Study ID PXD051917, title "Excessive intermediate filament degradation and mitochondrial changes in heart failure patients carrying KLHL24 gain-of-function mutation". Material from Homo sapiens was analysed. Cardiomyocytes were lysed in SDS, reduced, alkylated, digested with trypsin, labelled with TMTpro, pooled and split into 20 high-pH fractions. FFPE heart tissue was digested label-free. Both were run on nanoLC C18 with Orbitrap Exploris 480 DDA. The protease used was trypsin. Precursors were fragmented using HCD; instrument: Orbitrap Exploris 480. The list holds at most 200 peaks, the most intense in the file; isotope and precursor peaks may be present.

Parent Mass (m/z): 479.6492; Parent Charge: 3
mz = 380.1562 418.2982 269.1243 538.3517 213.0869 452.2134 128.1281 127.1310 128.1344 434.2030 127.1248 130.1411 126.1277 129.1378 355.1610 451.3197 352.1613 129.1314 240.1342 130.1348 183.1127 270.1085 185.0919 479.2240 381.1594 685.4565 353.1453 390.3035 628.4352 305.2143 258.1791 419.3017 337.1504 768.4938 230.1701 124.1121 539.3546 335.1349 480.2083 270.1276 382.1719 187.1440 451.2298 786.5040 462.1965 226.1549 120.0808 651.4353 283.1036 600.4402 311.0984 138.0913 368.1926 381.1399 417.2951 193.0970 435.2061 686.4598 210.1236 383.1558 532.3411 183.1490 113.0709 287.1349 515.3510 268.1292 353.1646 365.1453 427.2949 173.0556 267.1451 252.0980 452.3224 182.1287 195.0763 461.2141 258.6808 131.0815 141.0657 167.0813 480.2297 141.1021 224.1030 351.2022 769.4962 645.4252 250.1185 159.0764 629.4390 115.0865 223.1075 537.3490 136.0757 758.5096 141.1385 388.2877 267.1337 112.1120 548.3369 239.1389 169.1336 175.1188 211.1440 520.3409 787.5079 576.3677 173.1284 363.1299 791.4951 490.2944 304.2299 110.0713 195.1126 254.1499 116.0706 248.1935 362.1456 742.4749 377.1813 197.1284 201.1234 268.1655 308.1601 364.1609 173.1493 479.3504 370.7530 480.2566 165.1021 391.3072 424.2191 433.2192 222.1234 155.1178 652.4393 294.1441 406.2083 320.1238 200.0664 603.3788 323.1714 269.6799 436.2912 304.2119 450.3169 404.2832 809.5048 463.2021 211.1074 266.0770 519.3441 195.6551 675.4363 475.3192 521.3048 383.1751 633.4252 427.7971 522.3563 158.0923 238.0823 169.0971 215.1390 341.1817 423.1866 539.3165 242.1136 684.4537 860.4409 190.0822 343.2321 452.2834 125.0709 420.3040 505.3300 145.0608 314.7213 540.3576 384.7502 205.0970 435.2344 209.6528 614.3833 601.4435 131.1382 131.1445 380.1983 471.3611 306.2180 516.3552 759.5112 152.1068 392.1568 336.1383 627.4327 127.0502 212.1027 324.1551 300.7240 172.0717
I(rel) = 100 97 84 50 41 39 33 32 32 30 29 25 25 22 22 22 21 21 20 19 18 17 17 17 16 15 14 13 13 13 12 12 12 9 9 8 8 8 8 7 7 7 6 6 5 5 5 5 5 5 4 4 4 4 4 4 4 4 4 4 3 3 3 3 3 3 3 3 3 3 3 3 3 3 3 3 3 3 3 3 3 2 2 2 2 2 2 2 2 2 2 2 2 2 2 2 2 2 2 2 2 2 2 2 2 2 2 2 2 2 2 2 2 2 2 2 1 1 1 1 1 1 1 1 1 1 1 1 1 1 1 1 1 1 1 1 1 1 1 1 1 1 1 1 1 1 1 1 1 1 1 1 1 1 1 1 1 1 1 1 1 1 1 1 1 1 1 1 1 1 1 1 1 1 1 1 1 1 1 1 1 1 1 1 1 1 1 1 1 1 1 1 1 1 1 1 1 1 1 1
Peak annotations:
m/z 126.1277: reporter ion
m/z 127.1248: reporter ion
m/z 127.1310: reporter ion
m/z 128.1281: reporter ion
m/z 128.1344: reporter ion
m/z 129.1314: reporter ion
m/z 129.1378: reporter ion
m/z 130.1348: reporter ion
m/z 130.1411: reporter ion
m/z 131.1382: reporter ion
m/z 131.1445: reporter ion
m/z 268.1655: internal PLG
m/z 269.6799: y2²⁺
m/z 305.2143: intact tag
m/z 306.2180: intact tag M+1
m/z 390.3035: a1
m/z 391.3072: a1 M+1
m/z 418.2982: b1
m/z 419.3017: b1 M+1
m/z 420.3040: b1 M+2
m/z 451.3197: y1
m/z 452.3224: y1 M+1
m/z 515.3510: b2
m/z 516.3552: b2 M+1
m/z 520.3409: y2-H2O
m/z 538.3517: y2
m/z 539.3546: y2 M+1
m/z 540.3576: y2 M+2
m/z 600.4402: a3
m/z 601.4435: a3 M+1
m/z 628.4352: b3
m/z 629.4390: b3 M+1
m/z 633.4252: y3-H2O
m/z 651.4353: y3
m/z 652.4393: y3 M+1
m/z 685.4565: b4
m/z 686.4598: b4 M+1
m/z 758.5096: a5
m/z 759.5112: a5 M+1
m/z 768.4938: b5-H2O
m/z 769.4962: b5-H2O M+1
m/z 786.5040: b5
m/z 787.5079: b5 M+1
m/z 791.4951: y5-H2O
m/z 809.5048: y5
Match: [TMTpro]-LPLGTLSK[TMTpro]
Confidence: very high, 99%
Calculated mass: 1435.9259 Da
Error: -0.1 ppm
Share of listed intensity explained: 41%
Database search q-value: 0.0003
Neutral mass: 1435.926 Da
Residues the ladder does not order: none